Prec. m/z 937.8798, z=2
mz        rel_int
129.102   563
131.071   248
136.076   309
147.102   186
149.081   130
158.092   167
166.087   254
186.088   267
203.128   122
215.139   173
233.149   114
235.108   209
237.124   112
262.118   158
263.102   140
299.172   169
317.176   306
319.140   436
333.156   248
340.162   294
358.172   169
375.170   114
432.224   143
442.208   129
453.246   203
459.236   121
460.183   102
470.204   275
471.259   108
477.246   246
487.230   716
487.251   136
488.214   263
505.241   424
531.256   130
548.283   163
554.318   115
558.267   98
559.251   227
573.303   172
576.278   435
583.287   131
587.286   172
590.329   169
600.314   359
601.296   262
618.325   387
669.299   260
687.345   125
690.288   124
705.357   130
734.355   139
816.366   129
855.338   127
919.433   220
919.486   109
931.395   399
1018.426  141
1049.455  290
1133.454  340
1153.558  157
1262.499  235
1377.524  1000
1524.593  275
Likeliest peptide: YSRFDFDSDEDFNAF (prob. 99%)
Chemical formula: C85H107N19O30
Matched intensity: 26%
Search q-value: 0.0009
Protein match: Exportin-5 (XPO5, Q9HAV4)
Position in protein: 421-435
Organism: Homo sapiens
Precursor neutral mass: 1873.745 Da
Marked peaks:
| m/z | ion |
|---|---|
| 136.076 | Imm-Y |
| 166.087 | y1 |
| 237.124 | y2 |
| 333.156 | y3-H2O |
| 669.299 | b5 |
| 816.366 | b6 |
| 855.338 | b14^2+ |
| 931.395 | b7 |
| 1018.426 | b8 |
| 1133.454 | b9 |
| 1262.499 | b10 |
| 1377.524 | b11 |
| 1524.593 | b12 |

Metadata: The study covers Homo sapiens and Human immunodeficiency virus 1. Conditions of this sample: strain: CD4.221-C*12:02; material: B lymphoblastoid cells; treatment: HIV-1 NL4-3 PolV472A infection; genotype: virus Pol V472A mutant; time: 3 days post infection; extract: HLA class I peptides (W6/32 immunoprecipitation); fraction: even fraction pool. Prep note: protease digestion skipped. The spectra were recorded on Q Exactive HF.